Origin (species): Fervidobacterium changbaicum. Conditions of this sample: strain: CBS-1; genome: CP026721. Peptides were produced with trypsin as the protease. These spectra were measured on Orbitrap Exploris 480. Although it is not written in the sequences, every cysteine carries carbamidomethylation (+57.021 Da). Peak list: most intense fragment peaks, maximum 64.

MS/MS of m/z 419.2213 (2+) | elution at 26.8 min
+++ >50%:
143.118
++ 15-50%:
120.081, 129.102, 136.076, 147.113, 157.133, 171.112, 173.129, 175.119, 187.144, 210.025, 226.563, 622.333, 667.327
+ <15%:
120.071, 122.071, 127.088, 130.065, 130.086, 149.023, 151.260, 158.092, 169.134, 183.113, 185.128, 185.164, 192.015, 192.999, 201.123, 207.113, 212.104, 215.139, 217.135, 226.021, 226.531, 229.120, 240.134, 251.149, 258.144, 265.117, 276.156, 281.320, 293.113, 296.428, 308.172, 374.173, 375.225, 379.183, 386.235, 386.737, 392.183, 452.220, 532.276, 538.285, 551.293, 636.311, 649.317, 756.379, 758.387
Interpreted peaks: 147.11 y1 +K, 276.16 y2 +E, 375.23 y3 +V, 538.29 y4 +Y, 667.33 y5 +E, 171.11 b2 +GI, 129.10 y1-18, 130.09 y1-17, 258.14 y2-18, 649.32 y5-18, 143.12 a2, 374.17 internal-EYV-18, 392.18 internal-EYV, 136.08 imm. Y
Rank 1: GIEYVEK
Probability correct: 0.98
Elemental formula: C38H60N8O13 | Matched intensity: 42% | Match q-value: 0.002 | Order not shown by the fragments: G1-I2